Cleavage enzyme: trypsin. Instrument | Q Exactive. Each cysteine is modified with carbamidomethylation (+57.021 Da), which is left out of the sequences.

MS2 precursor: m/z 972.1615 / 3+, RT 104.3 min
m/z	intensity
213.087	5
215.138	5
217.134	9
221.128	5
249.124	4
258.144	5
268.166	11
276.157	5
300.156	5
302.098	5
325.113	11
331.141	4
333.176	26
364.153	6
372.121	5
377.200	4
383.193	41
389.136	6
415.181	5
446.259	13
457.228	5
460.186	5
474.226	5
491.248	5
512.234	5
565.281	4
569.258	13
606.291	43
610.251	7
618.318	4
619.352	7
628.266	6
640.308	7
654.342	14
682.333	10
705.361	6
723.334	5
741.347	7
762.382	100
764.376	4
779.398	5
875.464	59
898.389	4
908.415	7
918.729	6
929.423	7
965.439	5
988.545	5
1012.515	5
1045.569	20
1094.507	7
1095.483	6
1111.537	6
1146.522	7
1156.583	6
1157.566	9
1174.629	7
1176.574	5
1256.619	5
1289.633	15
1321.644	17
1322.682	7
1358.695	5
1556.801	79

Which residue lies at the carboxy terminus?
Lysine, K.

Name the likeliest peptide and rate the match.
TFDTYIGQGYVIPGIDEGLLGVCIGEK (confidence 90%)

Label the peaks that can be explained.
y2+ +EK at 276.16, y3+ +G at 333.18, y4+ +I at 446.26, y5+ +C at 606.29, y6+ +V at 705.36, y7+ +G at 762.38, y8+ +L at 875.46, y9+ +L at 988.55, y10+ +G at 1045.57, y11+ +E at 1174.63, y12+ +D at 1289.63, y15+ +PGI at 1556.80, b2+ +TF at 249.12, b3+ +D at 364.15, b5+ +TY at 628.27, b6+ +I at 741.35, b10+ at 1146.52, y2-H2O+ at 258.14, y11-H2O+ at 1156.58, y11-NH3+ at 1157.57, b5-H2O+ at 610.25, b6-H2O+ at 723.33, b8-H2O+ at 908.42, b9-H2O+ at 965.44, a2+ at 221.13, IPG internal at 268.17, EGL internal at 300.16, DEG internal at 302.10, CIG internal at 331.14, PGID internal at 383.19, GIDE internal at 415.18, CIGE internal at 460.19, PGIDE internal at 512.23, PGIDEG internal at 569.26

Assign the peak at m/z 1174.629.
The annotation at m/z 1174.629 is y11+, which stands for the last 11 residues (EGLLGVCIGEK), charge 1+.